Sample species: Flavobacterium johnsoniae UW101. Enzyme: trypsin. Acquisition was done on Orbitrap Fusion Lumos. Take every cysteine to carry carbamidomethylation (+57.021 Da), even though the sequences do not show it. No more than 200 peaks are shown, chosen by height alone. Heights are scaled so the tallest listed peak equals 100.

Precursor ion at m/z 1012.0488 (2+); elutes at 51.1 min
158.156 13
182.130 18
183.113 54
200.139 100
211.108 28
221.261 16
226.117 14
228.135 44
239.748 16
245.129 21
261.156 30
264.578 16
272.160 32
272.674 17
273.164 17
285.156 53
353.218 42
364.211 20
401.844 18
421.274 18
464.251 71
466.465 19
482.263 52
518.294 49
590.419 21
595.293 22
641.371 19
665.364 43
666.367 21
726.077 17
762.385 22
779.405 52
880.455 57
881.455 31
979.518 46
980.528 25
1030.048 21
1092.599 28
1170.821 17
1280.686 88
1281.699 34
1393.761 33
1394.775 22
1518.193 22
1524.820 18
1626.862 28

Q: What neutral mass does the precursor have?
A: Evaluating 2 × (m/z − 1.00728) gives 2022.083 Da.

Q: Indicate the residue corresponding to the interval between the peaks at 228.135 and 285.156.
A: The difference is 57.021, which corresponds to glycine (G), residue mass 57.021.

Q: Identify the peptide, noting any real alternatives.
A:
1. QVGLTMLSTIVTNFGSLNK	99%

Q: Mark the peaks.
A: 200.14 = a2; 211.11 = b2-NH3; 228.14 = b2; 261.16 = y2; 272.16 = int GLT; 285.16 = b3; 482.26 = b5-NH3; 518.29 = y5; 665.36 = y6; 666.37 = y6 iso1; 762.39 = y7-NH3; 779.41 = y7; 880.46 = y8; 881.46 = y8 iso1; 979.52 = y9; 980.53 = y9 iso1; 1092.60 = y10; 1280.69 = y12; 1281.70 = y12 iso1; 1393.76 = y13; 1394.78 = y13 iso1; 1524.82 = y14

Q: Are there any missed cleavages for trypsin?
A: Zero.